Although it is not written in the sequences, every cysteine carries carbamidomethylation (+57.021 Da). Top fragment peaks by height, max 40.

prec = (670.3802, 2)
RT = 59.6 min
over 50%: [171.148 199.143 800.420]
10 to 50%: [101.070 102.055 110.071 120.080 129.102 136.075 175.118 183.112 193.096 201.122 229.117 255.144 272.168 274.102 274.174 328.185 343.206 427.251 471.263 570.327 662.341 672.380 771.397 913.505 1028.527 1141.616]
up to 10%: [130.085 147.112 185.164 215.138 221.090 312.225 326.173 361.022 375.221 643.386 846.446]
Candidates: {"VVLDIETVQAPR": "99%"}
Theoretical neutral mass: 1338.7507 Da
Precursor error: -3.6 ppm
Intensity explained: 67%
Backbone bonds with an ion: 9 of 11
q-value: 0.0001
Observed mass: 1338.746 Da
Residues whose order the peaks leave open: E6-T7
What each peak is:
171.148: a2
199.143: b2
800.420: y7
1141.616: y10
1028.527: y9
175.118: y1
913.505: y8
201.122: TV internal
101.070: immonium Q
272.168: y2
471.263: y4
570.327: y5
183.112: TV-H2O internal
343.206: y3
102.055: immonium E
229.117: LD internal
328.185: VLD internal
255.144: y2-NH3
427.251: b4
312.225: b3

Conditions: Species: Nitrospira moscoviensis. Experimental condition: run type: fraction series; strain: M-1; genome: NZ_CP011801.1; material: cells; medium: NOB mineral salts medium with nitrite; setting: membrane bioreactor, steady state; extract: soluble protein fraction, high pH reversed-phase fractionated; fraction: high pH fraction 4. The protease used was trypsin. Measurements were performed with Q Exactive as the instrument.